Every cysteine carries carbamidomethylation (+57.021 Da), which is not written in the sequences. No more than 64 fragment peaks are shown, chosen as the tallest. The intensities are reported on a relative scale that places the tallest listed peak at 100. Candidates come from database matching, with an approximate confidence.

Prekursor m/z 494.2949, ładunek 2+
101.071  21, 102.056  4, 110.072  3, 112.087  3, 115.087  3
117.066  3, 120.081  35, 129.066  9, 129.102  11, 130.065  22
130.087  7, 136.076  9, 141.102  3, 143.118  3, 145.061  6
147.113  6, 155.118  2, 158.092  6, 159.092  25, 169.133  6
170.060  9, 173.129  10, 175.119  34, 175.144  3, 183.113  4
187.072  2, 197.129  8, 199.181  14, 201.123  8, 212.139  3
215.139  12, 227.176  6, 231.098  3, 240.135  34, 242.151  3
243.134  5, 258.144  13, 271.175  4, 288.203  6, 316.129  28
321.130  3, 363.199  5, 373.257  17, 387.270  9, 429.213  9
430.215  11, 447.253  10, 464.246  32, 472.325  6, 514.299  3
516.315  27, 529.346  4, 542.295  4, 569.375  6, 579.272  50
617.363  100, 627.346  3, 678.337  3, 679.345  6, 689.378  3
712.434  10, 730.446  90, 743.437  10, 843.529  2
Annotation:
102.056,Imm-E
112.087,Imm-R-NH3
117.066,a2
145.061,b2
158.092,y1-NH3
173.129,internal-SI-CO
175.119,y1
183.113,internal-SI-H2O
197.129,internal-LT-H2O
199.181,internal-IL-CO
201.123,internal-SI
215.139,internal-LT
227.176,internal-IL
231.098,internal-TE
240.135,b3-H2O
258.144,b3
271.175,y2-NH3
288.203,y2
387.270,y3
516.315,y4
617.363,y5
712.434,y6-H2O
730.446,y6
843.529,y7
Candidate peptides: {"GSILTEVLR": "very strong, 99%"}
Modifications: none
Formula: C43H78N12O14
Theoretical neutral mass: 986.5760 Da
Error: -0.8 ppm
Backbone bonds with an ion: 7 of 8
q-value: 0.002
From protein: Kinesin-like protein (Tb11.02.2970, Q385N8)
Species: Trypanosoma brucei
Order taken from the database: G1-S2

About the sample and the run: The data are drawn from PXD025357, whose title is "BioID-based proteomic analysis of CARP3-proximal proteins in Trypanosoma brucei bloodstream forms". The specimen is from Trypanosoma brucei. Sample conditions: material: cells; time: bloodstream form. For digestion, trypsin was used. MS/MS acquired on Q Exactive. Fragment m/z values are singly charged equivalents where a charge could be assigned, and as recorded otherwise.